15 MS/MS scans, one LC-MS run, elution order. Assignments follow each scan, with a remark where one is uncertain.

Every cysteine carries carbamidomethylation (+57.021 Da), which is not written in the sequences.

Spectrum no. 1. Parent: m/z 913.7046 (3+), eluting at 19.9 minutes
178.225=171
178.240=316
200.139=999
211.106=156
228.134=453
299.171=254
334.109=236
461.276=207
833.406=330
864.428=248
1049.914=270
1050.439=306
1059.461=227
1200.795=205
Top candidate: NLAKPGVTSTS[+79.9663]DS[+79.9663]EDEDDQEGEKK (very low, 10%); NLAKPGVTS[+79.9663]TSDS[+79.9663]EDEDDQEGEKK (very low, 10%); NLAKPGVTS[+79.9663]TS[+79.9663]DSEDEDDQEGEKK (very low, 10%); NLAKPGVT[+79.9663]STSDS[+79.9663]EDEDDQEGEKK (very low, 5%)
The doubt is over which residue is modified.
Fragment ions (first sequence): 200.139 (a2), 211.106 (b2-NH3), 228.134 (b2), 299.171 (b3), 461.276 (y4), 833.406 (y7), 1059.461 (y9-H2O)

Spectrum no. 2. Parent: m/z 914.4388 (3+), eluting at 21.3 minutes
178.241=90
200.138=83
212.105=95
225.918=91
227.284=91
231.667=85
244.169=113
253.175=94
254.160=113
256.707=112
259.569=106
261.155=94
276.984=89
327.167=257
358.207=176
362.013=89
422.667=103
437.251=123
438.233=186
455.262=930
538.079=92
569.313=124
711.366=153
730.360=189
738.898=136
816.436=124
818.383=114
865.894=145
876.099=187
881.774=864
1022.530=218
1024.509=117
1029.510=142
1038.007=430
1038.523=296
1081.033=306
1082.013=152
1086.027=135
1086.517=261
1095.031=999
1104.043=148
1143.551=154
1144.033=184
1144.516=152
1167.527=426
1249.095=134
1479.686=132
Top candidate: RPNKQEESES[+79.9663]PVDRPLTENPPNK (medium, 70%); RPNKQEES[+79.9663]ESPVDRPLTENPPNK (very low, 15%)
The doubt is over which residue is modified.
Fragment ions (first sequence): 212.105 (int. PN), 254.160 (b2), 261.155 (y2), 358.207 (y3), 437.251 (y4-H2O), 438.233 (y4-NH3), 455.262 (y4), 569.313 (y5), 738.898 (y13++), 881.774 (precursor-H3PO4+++), 1038.007 (b18-H3PO4++), 1095.031 (b19-H3PO4++), 1143.551 (b20-H3PO4++), 1144.033 (b19++), 1167.527 (b10-H3PO4), 1249.095 (b22-H3PO4++)

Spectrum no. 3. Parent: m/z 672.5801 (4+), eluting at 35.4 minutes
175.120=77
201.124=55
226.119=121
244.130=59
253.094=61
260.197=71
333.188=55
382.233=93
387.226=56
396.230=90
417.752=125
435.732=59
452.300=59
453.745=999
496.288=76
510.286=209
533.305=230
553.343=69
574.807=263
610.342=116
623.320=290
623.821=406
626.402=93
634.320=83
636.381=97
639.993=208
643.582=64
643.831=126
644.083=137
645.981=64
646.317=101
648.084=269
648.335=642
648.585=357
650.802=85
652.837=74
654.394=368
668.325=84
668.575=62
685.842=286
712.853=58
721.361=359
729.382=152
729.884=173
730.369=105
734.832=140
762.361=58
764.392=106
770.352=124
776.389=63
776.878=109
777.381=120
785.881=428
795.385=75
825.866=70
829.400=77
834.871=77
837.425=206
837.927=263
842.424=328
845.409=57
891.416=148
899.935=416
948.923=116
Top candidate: RPVVTTHDLEAPSRANS[+79.9663]QDSLASR (medium, 80%); RPVVTTHDLEAPS[+79.9663]RANSQDSLASR (very low, 20%)
The doubt is over which residue is modified.
Fragment ions (first sequence): 175.120 (y1), 201.124 (int. VT), 253.094 (int. HD), 333.188 (y3), 387.226 (b7-H2O++), 396.230 (b7++), 452.300 (b4), 453.745 (b8++), 510.286 (b9++), 533.305 (y5), 553.343 (b5), 574.807 (b10++), 626.402 (a6), 636.381 (b6-H2O), 648.084 (precursor-H3PO4++++), 648.335 (y6), 654.394 (b6), 668.325 (precursor-NH3++++), 668.575 (precursor-NH3++++ isotope), 685.842 (y13-H3PO4++), 721.361 (y14-H3PO4++), 734.832 (y13++), 770.352 (y14++), 776.389 (y7), 785.881 (y15-H3PO4++), 825.866 (y15-H2O++), 834.871 (y15++), 842.424 (y16-H3PO4++), 845.409 (y8-H3PO4), 891.416 (y16++), 899.935 (y17-H3PO4++), 948.923 (y17++)

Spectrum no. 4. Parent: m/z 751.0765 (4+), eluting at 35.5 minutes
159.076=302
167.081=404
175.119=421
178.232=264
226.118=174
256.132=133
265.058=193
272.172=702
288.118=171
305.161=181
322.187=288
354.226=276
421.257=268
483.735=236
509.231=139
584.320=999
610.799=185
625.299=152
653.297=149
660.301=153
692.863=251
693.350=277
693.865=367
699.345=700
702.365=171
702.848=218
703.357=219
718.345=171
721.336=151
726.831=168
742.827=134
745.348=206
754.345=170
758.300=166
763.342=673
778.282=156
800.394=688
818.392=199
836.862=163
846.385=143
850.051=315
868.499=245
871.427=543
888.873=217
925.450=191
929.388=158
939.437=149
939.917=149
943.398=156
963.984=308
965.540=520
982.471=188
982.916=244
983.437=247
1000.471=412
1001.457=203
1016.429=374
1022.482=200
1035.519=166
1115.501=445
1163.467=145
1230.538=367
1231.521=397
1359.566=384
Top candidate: TGEPS[+79.9663]PPHDVLHEPPDTVSDDDKDHGK (fairly high, 90%)
Cleavages seen: 8 of 26
Fragment ions: 159.076 (b2), 288.118 (b3), 509.231 (y14+++), 584.320 (y5), 625.299 (b12-H3PO4++), 699.345 (y6), 754.345 (y14-H2O++), 763.342 (y14++), 929.388 (y8), 1016.429 (y9), 1115.501 (y10)

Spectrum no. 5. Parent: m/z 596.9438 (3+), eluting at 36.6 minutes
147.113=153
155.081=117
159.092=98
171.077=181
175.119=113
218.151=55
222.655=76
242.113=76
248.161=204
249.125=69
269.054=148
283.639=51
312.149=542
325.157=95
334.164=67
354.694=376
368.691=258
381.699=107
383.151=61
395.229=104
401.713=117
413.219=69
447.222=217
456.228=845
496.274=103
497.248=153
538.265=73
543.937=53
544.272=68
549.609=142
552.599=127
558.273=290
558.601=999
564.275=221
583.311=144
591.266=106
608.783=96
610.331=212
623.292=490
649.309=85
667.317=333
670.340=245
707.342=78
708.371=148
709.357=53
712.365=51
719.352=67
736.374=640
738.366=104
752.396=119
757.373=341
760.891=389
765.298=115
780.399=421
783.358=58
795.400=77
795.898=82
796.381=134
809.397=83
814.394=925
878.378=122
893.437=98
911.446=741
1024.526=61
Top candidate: TS[+79.9663]PGRADLPGSSSTFTK (fairly high, 95%)
Cleavages seen: 12 of 16
Fragment ions: 147.113 (y1), 155.081 (int. PG), 171.077 (b2-H3PO4), 242.113 (int. PGS), 248.161 (y2), 249.125 (int. TF), 269.054 (b2), 334.164 (b7-H3PO4++), 383.151 (b7++), 395.229 (y3), 447.222 (y9-H2O++), 456.228 (y9++), 496.274 (y4), 497.248 (int. PGRAD), 583.311 (y5), 591.266 (precursor-NH3+++), 610.331 (int. PGRADL), 667.317 (b7-H3PO4), 670.340 (y6), 712.365 (y14++), 757.373 (y7), 760.891 (y15++), 765.298 (b7), 780.399 (b8-H3PO4), 795.400 (y16-H3PO4++), 795.898 (y16-H3PO4++ isotope), 796.381 (y8-H2O), 814.394 (y8), 878.378 (b8), 893.437 (y9-H2O), 911.446 (y9), 1024.526 (y10)

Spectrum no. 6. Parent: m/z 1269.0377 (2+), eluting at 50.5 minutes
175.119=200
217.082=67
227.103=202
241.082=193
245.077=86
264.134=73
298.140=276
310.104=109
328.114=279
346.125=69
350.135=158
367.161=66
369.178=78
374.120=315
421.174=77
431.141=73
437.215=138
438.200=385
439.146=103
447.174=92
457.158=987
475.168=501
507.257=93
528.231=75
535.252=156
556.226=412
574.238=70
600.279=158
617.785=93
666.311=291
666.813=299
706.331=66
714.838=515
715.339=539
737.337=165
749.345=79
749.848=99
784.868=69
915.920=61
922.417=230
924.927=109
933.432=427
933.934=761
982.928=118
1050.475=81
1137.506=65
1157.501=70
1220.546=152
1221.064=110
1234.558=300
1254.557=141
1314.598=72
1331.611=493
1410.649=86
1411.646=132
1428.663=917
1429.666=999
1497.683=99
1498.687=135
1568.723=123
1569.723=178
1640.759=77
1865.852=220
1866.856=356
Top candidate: [+42.0106]-SEDTVPEAAS[+79.9663]PPPSQGQHYFDR (high, 99%)
Cleavages seen: 13 of 21
Fragment ions: 175.119 (y1), 217.082 (int. DT), 227.103 (int. PE), 241.082 (b2-H2O), 245.077 (int. ED), 298.140 (int. PEA), 346.125 (a3), 369.178 (int. PEAA), 374.120 (b3), 437.215 (y3), 447.174 (a4), 457.158 (b4-H2O), 475.168 (b4), 507.257 (int. PPPSQ), 556.226 (b5-H2O), 574.238 (b5), 600.279 (y4), 666.311 (y11++), 666.813 (y11++ isotope), 714.838 (y12++), 715.339 (y12++ isotope), 737.337 (y5), 749.345 (y13-H3PO4++), 749.848 (y13-H3PO4++ isotope), 784.868 (y14-H3PO4++), 922.417 (y7), 933.432 (y17-H3PO4++), 933.934 (y17-H3PO4++ isotope), 1050.475 (y8), 1137.506 (y9), 1234.558 (y10), 1314.598 (y11-NH3), 1331.611 (y11), 1410.649 (y12-H2O), 1411.646 (y12-NH3), 1428.663 (y12), 1429.666 (y12 isotope), 1497.683 (y13-H3PO4), 1498.687 (y13-H3PO4 isotope), 1568.723 (y14-H3PO4), 1569.723 (y14-H3PO4 isotope), 1865.852 (y17-H3PO4), 1866.856 (y17-H3PO4 isotope)

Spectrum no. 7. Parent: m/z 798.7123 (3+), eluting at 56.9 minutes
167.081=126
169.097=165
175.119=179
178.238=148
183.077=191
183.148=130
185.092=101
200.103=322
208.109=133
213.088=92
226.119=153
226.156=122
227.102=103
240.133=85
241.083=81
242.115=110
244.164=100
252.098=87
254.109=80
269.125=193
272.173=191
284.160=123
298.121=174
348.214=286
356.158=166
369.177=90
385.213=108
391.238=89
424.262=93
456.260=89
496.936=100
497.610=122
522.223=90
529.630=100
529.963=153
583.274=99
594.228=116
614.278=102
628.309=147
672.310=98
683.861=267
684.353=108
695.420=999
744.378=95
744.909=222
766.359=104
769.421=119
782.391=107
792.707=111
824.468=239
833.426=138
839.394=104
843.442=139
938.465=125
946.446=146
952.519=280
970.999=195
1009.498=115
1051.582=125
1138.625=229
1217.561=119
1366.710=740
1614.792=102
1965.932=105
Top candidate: AQSS[+79.9663]PASATFPMSVQEPPTKPR (medium, 65%); AQS[+79.9663]SPASATFPMSVQEPPTKPR (very low, 30%)
The doubt is over which residue is modified.
Fragment ions (first sequence): 169.097 (int. PA), 175.119 (y1), 183.077 (b2-NH3), 200.103 (b2), 226.156 (int. KP), 227.102 (int. EP), 269.125 (b3-H2O), 272.173 (y2), 348.214 (y6++), 356.158 (b4-H3PO4), 683.861 (y12++), 695.420 (y6), 792.707 (precursor-H2O+++), 824.468 (y7), 843.442 (y15++), 952.519 (y8), 970.999 (y18++), 1051.582 (y9), 1138.625 (y10), 1366.710 (y12)

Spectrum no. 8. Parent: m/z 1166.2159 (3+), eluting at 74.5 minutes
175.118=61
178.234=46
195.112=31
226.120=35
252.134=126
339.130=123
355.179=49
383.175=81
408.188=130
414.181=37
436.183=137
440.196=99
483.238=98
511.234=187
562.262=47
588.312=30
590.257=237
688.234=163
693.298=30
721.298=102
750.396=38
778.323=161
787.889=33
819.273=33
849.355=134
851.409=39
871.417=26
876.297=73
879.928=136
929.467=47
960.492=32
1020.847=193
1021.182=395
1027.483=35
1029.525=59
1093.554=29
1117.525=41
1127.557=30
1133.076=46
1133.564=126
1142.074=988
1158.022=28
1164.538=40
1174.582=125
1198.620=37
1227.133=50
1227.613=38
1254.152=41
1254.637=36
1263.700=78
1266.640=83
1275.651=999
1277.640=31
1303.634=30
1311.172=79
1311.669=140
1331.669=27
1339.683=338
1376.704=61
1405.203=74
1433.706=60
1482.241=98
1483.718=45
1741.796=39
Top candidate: [-17.0265]-QSGT[+79.9663]PPGMGAPGIPGASIVGGAGGREPSTTSGGGQLNR (medium, 80%); [-17.0265]-QS[+79.9663]GTPPGMGAPGIPGASIVGGAGGREPSTTSGGGQLNR (very low, 10%)
The doubt is over which residue is modified.
Fragment ions (first sequence): 175.118 (y1), 195.112 (int. PP), 226.120 (int. GAP), 252.134 (int. PPG), 339.130 (b4-H3PO4), 383.175 (int. PPGM), 414.181 (int. PGMGA), 436.183 (b5-H3PO4), 440.196 (int. PPGMG), 511.234 (int. PPGMGA), 590.257 (b7-H3PO4), 688.234 (b7), 721.298 (b8-H3PO4), 778.323 (b9-H3PO4), 819.273 (b8), 849.355 (b10-H3PO4), 851.409 (y18++), 871.417 (y19-NH3++), 876.297 (b9), 879.928 (y19++), 929.467 (y20++), 1029.525 (y22++), 1093.554 (y24++), 1133.076 (y25-H2O++), 1133.564 (precursor-H3PO4+++), 1142.074 (y25++), 1174.582 (y12), 1198.620 (y26++), 1227.133 (y27++), 1266.640 (y28-H2O++), 1275.651 (y28++), 1303.634 (y13), 1311.172 (y29++), 1311.669 (y29++ isotope), 1339.683 (y30++), 1405.203 (y31++), 1433.706 (y32++), 1482.241 (y33++)

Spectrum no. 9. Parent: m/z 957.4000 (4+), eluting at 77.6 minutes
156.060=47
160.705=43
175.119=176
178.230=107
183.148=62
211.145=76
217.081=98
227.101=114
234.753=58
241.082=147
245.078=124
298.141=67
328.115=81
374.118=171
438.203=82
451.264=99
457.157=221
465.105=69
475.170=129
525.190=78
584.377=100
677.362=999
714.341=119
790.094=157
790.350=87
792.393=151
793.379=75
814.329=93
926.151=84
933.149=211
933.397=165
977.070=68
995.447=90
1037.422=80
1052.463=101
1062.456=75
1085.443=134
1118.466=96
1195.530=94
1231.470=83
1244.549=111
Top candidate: SEDT[+79.9663]VPEAAS[+79.9663]PPPSQGQHYFDRFSEDDPEYLR (very low, 15%); SEDTVPEAASPPPSQGQHY[+79.9663]FDRFS[+79.9663]EDDPEYLR (very low, 10%); SEDTVPEAAS[+79.9663]PPPSQGQHYFDRFS[+79.9663]EDDPEYLR (very low, 10%); SEDTVPEAAS[+79.9663]PPPS[+79.9663]QGQHYFDRFSEDDPEYLR (very low, 5%)
The doubt is over which residue is modified.
Fragment ions (first sequence): 175.119 (y1), 217.081 (b2), 298.141 (int. PEA), 328.115 (int. DDP), 451.264 (y3), 457.157 (int. EDDP), 677.362 (y5), 792.393 (y6)

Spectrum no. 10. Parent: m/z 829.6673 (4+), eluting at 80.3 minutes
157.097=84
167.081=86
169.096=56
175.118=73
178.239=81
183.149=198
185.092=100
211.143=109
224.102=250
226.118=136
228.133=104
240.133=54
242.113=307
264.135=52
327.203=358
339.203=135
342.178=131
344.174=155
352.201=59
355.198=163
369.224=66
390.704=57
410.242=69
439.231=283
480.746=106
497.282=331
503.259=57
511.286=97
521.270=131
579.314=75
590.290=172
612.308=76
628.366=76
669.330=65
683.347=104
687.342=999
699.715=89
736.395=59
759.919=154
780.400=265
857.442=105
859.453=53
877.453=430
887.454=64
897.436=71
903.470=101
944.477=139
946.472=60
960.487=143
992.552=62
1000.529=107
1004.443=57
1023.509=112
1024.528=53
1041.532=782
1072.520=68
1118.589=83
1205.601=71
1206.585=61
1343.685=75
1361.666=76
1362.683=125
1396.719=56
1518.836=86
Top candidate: LNNLSPASHLASSS[+79.9663]PPPGLPSGLPSGLPSGSPSR (low, 40%); LNNLSPASHLAS[+79.9663]SSPPPGLPSGLPSGLPSGSPSR (very low, 15%); LNNLSPASHLASS[+79.9663]SPPPGLPSGLPSGLPSGSPSR (very low, 10%); LNNLS[+79.9663]PASHLASSSPPPGLPSGLPSGLPSGSPSR (very low, 10%)
The doubt is over which residue is modified.
Fragment ions (first sequence): 157.097 (int. SP-CO), 167.081 (int. SP-H2O), 169.096 (int. PA), 175.118 (y1), 183.149 (int. LP-CO), 185.092 (int. SP), 211.143 (int. LP), 224.102 (int. PSG-H2O), 228.133 (b2), 242.113 (int. PSG), 342.178 (b3), 344.174 (y7++), 355.198 (int. GLPS), 503.259 (y5), 521.270 (y11++), 590.290 (y6), 669.330 (y7-H2O), 687.342 (y7), 780.400 (b8-NH3), 857.442 (y9), 944.477 (y10), 1023.509 (y11-H2O), 1041.532 (y11), 1072.520 (b22-H2O++), 1118.589 (b11), 1361.666 (b14-H3PO4)

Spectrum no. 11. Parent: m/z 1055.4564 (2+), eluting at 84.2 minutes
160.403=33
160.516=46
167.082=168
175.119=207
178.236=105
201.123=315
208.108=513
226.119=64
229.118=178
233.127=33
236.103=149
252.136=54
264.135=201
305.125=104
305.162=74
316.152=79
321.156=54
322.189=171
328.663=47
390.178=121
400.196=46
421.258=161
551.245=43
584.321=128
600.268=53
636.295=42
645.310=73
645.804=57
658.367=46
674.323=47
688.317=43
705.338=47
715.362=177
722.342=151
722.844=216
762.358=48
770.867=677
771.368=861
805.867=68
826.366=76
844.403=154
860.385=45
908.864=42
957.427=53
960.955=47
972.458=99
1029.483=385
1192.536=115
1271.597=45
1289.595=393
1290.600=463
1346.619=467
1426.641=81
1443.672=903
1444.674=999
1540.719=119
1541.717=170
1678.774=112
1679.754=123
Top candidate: DLSSS[+79.9663]PPGPYGQEMYVFR (low, 55%); DLSS[+79.9663]SPPGPYGQEMYVFR (low, 40%)
The doubt is over which residue is modified.
Fragment ions (first sequence): 175.119 (y1), 201.123 (a2), 229.118 (b2), 252.136 (int. PPG), 305.162 (y2-NH3), 316.152 (b3), 322.189 (y2), 421.258 (y3), 584.321 (y4), 636.295 (y10-H2O++), 645.310 (y10++), 715.362 (y5), 722.342 (y12++), 722.844 (y12++ isotope), 762.358 (y13-NH3++), 770.867 (y13++), 771.368 (y13++ isotope), 844.403 (y6), 972.458 (y7), 1029.483 (y8), 1192.536 (y9), 1271.597 (y10-H2O), 1289.595 (y10), 1290.600 (y10 isotope), 1346.619 (y11), 1426.641 (y12-NH3), 1443.672 (y12), 1444.674 (y12 isotope), 1540.719 (y13), 1541.717 (y13 isotope)

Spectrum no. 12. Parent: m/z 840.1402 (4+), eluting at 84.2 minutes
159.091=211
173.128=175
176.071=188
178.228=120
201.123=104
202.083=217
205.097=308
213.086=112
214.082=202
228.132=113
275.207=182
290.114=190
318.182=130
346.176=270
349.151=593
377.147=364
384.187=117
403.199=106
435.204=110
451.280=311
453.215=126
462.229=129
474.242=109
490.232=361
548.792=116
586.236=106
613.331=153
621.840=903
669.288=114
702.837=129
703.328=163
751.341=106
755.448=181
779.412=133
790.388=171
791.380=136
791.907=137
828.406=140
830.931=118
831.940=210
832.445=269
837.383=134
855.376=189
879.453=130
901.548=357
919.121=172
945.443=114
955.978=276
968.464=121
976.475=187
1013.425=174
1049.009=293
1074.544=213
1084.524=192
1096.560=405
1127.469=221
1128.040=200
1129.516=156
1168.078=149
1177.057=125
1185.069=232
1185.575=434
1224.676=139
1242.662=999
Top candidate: S[+79.9663]GSYLNSSINSAWSEHSLDPEDIRDELKK (low, 40%); SGS[+79.9663]YLNSSINSAWSEHSLDPEDIRDELKK (very low, 35%); SGSYLNS[+79.9663]SINSAWSEHSLDPEDIRDELKK (very low, 5%); SGSYLNSS[+79.9663]INSAWSEHSLDPEDIRDELKK (very low, 5%)
The doubt is over which residue is modified.
Fragment ions (first sequence): 159.091 (imm. W), 173.128 (int. SI-CO), 201.123 (int. SI), 202.083 (int. NS), 213.086 (int. DP), 214.082 (b3-H3PO4), 228.132 (int. LN), 275.207 (y2), 377.147 (b4-H3PO4), 451.280 (y7++), 490.232 (b5-H3PO4), 613.331 (y10-NH3++), 621.840 (y10++), 779.412 (y13++), 790.388 (y20+++), 901.548 (y7), 955.978 (y16++), 1049.009 (y17++), 1084.524 (y18++), 1128.040 (y19++), 1185.069 (y20++), 1185.575 (y20++ isotope), 1224.676 (y10-H2O), 1242.662 (y10)

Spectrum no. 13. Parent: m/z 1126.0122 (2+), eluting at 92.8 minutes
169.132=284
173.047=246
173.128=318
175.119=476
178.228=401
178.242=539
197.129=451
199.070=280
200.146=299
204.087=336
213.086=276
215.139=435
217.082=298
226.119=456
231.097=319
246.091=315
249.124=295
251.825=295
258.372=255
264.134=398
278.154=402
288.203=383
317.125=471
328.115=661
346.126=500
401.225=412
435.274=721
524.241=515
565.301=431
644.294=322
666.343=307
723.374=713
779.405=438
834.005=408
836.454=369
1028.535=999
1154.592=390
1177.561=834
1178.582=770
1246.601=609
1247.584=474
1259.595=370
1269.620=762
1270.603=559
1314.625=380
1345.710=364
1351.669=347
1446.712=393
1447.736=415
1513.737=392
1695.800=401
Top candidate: ESELTFSLS[+79.9663]PDELGTSSIMK (fairly high, 95%)
Cleavages seen: 8 of 19
Fragment ions: 199.070 (b2-H2O), 217.082 (b2), 278.154 (y2), 328.115 (b3-H2O), 346.126 (b3), 565.301 (y5), 666.343 (y6), 723.374 (y7), 836.454 (y8), 1177.561 (y11), 1246.601 (y12-H3PO4), 1446.712 (y14-H3PO4)

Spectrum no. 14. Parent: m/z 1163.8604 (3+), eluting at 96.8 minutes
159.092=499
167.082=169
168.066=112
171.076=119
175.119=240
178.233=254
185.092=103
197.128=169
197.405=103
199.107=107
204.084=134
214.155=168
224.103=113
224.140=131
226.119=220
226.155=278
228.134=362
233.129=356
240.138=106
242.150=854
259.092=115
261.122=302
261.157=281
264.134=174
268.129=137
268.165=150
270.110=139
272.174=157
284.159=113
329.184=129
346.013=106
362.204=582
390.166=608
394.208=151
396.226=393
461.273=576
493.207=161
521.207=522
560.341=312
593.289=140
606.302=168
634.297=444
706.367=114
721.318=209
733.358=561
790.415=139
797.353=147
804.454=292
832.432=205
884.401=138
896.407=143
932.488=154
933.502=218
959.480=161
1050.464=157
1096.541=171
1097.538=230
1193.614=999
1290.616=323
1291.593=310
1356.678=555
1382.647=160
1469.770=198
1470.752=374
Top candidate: LQSTEFS[+79.9663]PSGSEAGS[+79.9663]PGLQIYPYEMLVVTNK (low, 40%); LQSTEFS[+79.9663]PS[+79.9663]GSEAGSPGLQIYPYEMLVVTNK (very low, 10%); LQSTEFS[+79.9663]PSGS[+79.9663]EAGSPGLQIYPYEMLVVTNK (very low, 10%); LQST[+79.9663]EFS[+79.9663]PSGSEAGSPGLQIYPYEMLVVTNK (very low, 5%)
The doubt is over which residue is modified.
Fragment ions (first sequence): 214.155 (a2), 224.140 (b2-H2O), 242.150 (b2), 261.157 (y2), 268.165 (int. PGL), 329.184 (b3), 362.204 (y3), 390.166 (int. PYE), 396.226 (int. PGLQ), 461.273 (y4), 521.207 (int. PYEM), 560.341 (y5), 733.358 (int. PYEMLV), 790.415 (y13-H2O++), 804.454 (y7), 933.502 (y8), 1193.614 (y10), 1356.678 (y11), 1469.770 (y12)

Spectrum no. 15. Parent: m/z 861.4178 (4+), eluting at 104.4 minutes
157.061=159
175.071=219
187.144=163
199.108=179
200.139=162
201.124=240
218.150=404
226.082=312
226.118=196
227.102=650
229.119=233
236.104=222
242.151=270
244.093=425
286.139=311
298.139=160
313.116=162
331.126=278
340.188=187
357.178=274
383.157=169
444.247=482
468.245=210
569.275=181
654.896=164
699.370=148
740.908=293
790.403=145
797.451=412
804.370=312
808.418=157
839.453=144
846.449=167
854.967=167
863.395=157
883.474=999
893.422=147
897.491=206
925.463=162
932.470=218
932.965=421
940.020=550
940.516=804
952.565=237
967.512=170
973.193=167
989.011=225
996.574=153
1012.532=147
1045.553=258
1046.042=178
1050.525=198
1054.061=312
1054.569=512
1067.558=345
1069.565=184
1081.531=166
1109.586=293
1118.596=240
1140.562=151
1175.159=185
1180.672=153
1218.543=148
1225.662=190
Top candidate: SSSS[+79.9663]PELQTLQDILGDLGDKIDIGRLS[+79.9663]PEAK (very low, 30%); S[+79.9663]SSSPELQTLQDILGDLGDKIDIGRLS[+79.9663]PEAK (very low, 20%); SSS[+79.9663]SPELQTLQDILGDLGDKIDIGRLS[+79.9663]PEAK (very low, 15%); SS[+79.9663]SSPELQTLQDILGDLGDKIDIGRLS[+79.9663]PEAK (very low, 10%)
The doubt is over which residue is modified.
Fragment ions (first sequence): 157.061 (b2-H2O), 175.071 (b2), 199.108 (int. PE-CO), 200.139 (y2-H2O), 201.124 (y2-NH3), 218.150 (y2), 227.102 (int. PE), 229.119 (int. DI), 242.151 (int. LQ), 244.093 (b3-H2O), 286.139 (int. LGD), 298.139 (int. PEA), 331.126 (b4-H3PO4), 340.188 (int. PEL), 357.178 (int. LQD), 444.247 (y4), 468.245 (int. PELQ), 654.896 (y12-H3PO4++), 740.908 (y14-H3PO4++), 797.451 (y15-H3PO4++), 846.449 (y15++), 854.967 (y16-H3PO4++), 863.395 (y7-NH3), 883.474 (y17-H3PO4++), 932.470 (y17++), 932.965 (y17++ isotope), 940.020 (y18-H3PO4++), 940.516 (y18-H3PO4++ isotope), 952.565 (y9-H3PO4), 989.011 (y18++), 996.574 (y19-H3PO4++), 1045.553 (y19++), 1050.525 (y9), 1054.061 (y20-H3PO4++), 1054.569 (y20-H3PO4++ isotope), 1140.562 (b11-H3PO4), 1180.672 (y11-H3PO4)

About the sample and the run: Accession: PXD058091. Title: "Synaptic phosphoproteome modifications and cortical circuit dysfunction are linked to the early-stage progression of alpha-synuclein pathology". Biological source: Mus musculus. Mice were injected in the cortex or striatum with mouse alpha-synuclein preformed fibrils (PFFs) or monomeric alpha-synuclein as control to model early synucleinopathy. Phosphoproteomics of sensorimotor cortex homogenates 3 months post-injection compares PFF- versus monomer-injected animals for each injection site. Experimental condition: strain: C57; material: sensorimotor cortex homogenate; treatment: monomeric alpha-synuclein (control); time: 3 months post-injection; extract: phosphopeptide enrichment (PolyMAC). The protease here was trypsin. Fragmentation: HCD; instrument: Orbitrap Fusion Lumos.